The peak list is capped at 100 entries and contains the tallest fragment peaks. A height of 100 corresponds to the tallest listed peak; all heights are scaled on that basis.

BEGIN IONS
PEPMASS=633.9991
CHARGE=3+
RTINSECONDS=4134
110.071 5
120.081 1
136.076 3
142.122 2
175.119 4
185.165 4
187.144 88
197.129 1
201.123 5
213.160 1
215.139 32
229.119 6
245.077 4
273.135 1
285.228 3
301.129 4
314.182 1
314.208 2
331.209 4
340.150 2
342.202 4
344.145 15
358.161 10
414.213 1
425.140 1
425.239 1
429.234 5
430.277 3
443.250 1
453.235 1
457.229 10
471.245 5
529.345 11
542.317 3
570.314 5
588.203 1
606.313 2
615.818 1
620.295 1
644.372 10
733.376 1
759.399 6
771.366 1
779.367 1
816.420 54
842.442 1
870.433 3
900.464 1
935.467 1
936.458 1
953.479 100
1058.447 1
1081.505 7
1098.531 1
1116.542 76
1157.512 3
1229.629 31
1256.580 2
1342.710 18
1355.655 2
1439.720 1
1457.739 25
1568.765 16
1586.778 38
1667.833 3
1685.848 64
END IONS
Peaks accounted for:
* 175.12 = y1 +R
* 331.21 = y3 +GV
* 430.28 = y4 +V
* 529.35 = y5 +V
* 644.37 = y6 +D
* 759.40 = y7 +D
* 816.42 = y8 +G
* 953.48 = y9 +H
* 1116.54 = y10 +Y
* 1229.63 = y11 +L
* 1342.71 = y12 +L
* 1457.74 = y13 +D
* 1586.78 = y14 +E
* 1685.85 = y15 +V
* 215.14 = b2 +TL
* 314.21 = b3 +V
* 443.25 = b4 +E
* 314.18 = y3-NH3
* 935.47 = y9-H2O
* 936.46 = y9-NH3
* 1098.53 = y10-H2O
* 606.31 = y11-H2O++
* 1439.72 = y13-H2O
* 1568.77 = y14-H2O
* 1667.83 = y15-H2O
* 197.13 = b2-H2O
* 425.24 = b4-H2O
* 187.14 = a2
* 185.17 = internal-LV-CO
* 201.12 = internal-VE-CO
* 213.16 = internal-LV
* 229.12 = internal-VE
* 245.08 = internal-ED
* 273.14 = internal-YH-CO
* 301.13 = internal-YH
* 340.15 = internal-EDL-H2O
* 342.20 = internal-LVE
* 344.15 = internal-VED
* 358.16 = internal-EDL
* 414.21 = internal-LYH
* 425.14 = internal-HGDD
* 457.23 = internal-LVED
* 471.25 = internal-EDLL
* 110.07 = immonium H
* 136.08 = immonium Y
Leading candidate: TLVEDLLYHGDDVVGVR, probability 0.99
Modifications: none; Elemental formula: C84H134N22O28; Error: +0.9 ppm; Explained intensity: 94%; Cleavages seen: 14 of 16; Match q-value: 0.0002; Neutral mass: 1898.975 Da; Termini: one end was not made by the enzyme

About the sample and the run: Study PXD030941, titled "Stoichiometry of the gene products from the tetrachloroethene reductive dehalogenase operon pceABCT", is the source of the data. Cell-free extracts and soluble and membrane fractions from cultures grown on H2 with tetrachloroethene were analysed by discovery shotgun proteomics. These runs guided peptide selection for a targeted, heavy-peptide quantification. The proteins underwent trypsin digestion. Spectra from Orbitrap Exploris 480.